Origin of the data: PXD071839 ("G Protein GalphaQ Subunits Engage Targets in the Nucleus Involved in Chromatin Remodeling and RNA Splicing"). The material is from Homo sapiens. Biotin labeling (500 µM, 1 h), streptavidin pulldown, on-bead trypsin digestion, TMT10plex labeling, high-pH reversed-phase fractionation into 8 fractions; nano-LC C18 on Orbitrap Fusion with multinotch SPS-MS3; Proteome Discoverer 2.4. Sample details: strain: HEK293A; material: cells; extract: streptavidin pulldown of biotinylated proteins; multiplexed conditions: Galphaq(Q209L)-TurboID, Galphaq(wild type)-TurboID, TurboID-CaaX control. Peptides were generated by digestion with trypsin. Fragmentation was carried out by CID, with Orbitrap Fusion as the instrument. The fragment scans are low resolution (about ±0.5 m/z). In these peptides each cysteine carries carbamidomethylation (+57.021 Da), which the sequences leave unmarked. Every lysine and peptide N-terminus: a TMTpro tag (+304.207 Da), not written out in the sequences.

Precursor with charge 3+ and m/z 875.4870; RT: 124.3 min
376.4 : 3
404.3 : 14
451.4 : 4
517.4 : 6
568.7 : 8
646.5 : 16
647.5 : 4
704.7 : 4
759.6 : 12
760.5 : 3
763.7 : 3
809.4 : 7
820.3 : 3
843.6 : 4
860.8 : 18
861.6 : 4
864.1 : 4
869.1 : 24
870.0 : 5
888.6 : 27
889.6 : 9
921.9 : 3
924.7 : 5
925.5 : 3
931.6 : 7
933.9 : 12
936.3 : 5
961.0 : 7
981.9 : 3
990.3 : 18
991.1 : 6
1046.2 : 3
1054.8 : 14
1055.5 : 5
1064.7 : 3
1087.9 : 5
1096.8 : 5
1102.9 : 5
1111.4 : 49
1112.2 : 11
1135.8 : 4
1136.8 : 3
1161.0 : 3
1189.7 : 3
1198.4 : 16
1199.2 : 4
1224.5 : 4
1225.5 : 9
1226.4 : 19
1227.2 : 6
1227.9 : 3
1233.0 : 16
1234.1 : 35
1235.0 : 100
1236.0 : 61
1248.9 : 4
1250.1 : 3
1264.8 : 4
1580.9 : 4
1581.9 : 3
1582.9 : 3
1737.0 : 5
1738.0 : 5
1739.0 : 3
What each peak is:
* 451.4 = y1
* 1064.7 = y6
* 1135.8 = y7
* 568.7 = y7(2+)
* 1264.8 = y8
* 763.7 = y10(2+)
* 1737.0 = y12
* 869.1 = y12(2+)
* 933.9 = y13(2+)
* 990.3 = y14(2+)
* 1054.8 = y15(2+)
* 1111.4 = y16(2+)
* 404.3 = b1
* 517.4 = b2
* 646.5 = b3
* 759.6 = b4
* 888.6 = b5
* 1087.9 = b16(2+)
* 376.4 = a1
* 647.5 = b3 isotope
* 760.5 = b4 isotope
* 889.6 = b5 isotope
* 1136.8 = y7 isotope
* 1738.0 = y12 isotope
Possible sequences:
#1 VLELEPNNFEATNELRK [very strong]
Modified residues: only the fixed ones
Formula: C104[13C]14H192N26[15N]4O36
Monoisotopic mass: 2623.4467 Da
Intensity explained: 38%
Bond coverage: 10 of 16
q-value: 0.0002
Organism: Homo sapiens